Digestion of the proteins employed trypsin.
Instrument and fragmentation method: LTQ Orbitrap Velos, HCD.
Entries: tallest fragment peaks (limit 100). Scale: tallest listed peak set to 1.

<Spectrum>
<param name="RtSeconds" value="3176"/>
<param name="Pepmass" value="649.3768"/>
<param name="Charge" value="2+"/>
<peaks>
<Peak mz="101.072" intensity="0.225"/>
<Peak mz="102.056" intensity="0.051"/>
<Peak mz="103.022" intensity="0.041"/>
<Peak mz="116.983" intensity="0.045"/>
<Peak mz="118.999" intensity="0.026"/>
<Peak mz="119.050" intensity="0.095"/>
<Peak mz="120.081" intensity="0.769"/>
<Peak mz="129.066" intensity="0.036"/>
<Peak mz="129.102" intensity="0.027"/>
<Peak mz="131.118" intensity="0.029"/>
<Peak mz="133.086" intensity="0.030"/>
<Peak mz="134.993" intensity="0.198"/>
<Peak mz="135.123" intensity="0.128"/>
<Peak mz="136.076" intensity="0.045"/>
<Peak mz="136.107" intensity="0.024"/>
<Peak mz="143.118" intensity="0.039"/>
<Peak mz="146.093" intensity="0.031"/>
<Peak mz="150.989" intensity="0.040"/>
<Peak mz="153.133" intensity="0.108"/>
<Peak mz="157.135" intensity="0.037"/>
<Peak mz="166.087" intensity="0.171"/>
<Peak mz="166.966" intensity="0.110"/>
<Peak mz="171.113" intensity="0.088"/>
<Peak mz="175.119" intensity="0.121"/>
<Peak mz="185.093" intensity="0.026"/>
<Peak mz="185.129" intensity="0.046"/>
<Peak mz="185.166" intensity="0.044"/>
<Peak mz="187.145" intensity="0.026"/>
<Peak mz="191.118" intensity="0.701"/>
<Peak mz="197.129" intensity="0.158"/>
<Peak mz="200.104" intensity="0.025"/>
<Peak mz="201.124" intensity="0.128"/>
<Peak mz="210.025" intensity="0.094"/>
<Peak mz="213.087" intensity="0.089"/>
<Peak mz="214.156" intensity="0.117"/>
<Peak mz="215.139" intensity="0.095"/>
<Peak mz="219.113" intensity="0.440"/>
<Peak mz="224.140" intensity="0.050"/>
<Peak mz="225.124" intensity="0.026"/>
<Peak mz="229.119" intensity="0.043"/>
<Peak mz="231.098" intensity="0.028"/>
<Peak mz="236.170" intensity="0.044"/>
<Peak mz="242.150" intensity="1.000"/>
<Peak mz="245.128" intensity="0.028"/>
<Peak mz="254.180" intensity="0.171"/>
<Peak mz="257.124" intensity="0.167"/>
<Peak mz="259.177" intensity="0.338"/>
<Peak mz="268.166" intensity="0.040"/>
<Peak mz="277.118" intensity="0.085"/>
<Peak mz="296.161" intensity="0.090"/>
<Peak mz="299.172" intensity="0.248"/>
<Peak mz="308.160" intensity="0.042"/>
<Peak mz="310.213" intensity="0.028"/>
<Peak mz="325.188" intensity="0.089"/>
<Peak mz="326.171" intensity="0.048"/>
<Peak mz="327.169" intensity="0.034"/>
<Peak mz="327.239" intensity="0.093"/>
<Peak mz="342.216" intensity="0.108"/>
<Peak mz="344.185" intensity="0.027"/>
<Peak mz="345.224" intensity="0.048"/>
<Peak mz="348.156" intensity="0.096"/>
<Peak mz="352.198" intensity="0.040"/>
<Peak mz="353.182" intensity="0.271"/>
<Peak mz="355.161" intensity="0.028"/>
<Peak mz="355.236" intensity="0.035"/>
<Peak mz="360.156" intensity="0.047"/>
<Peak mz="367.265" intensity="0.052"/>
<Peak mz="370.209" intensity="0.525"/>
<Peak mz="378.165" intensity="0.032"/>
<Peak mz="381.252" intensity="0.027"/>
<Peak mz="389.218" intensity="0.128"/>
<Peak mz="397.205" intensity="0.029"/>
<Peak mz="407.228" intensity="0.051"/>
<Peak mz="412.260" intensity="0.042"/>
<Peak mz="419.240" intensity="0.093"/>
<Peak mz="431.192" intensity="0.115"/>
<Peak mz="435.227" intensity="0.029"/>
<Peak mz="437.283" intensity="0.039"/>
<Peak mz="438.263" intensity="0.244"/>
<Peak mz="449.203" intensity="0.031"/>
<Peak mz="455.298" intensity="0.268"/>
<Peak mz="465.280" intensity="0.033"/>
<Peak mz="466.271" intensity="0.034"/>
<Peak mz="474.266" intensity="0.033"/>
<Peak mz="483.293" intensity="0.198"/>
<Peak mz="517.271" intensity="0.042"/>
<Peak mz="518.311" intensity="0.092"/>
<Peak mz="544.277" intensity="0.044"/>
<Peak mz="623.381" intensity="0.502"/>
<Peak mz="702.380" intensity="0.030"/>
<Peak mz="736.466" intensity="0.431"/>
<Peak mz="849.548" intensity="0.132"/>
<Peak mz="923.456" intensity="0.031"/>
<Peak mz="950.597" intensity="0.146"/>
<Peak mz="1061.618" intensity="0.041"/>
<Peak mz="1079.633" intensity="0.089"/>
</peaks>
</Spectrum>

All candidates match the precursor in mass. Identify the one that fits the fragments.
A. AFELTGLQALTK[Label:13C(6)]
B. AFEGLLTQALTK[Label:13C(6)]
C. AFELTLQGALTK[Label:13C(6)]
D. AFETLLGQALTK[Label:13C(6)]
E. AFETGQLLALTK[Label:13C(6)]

It's D: AFETLLGQALTK[Label:13C(6)].

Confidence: 0.99
Interpreted peaks:
101.072 → imm. Q
102.056 → imm. E
120.081 → imm. F
135.123 → y_1-H2O
136.107 → y_1-NH3
153.133 → y_1
191.118 → a_2
219.113 → b_2
236.170 → y_2-H2O
254.180 → y_2
257.124 → int GQA
299.172 → int LGQ
348.156 → b_3
360.156 → int FET-H2O
367.265 → y_3
370.209 → int LGQA
378.165 → int FET
431.192 → b_4-H2O
449.203 → b_4
544.277 → b_5-H2O
623.381 → y_6
736.466 → y_7
849.548 → y_8
950.597 → y_9
1079.633 → y_10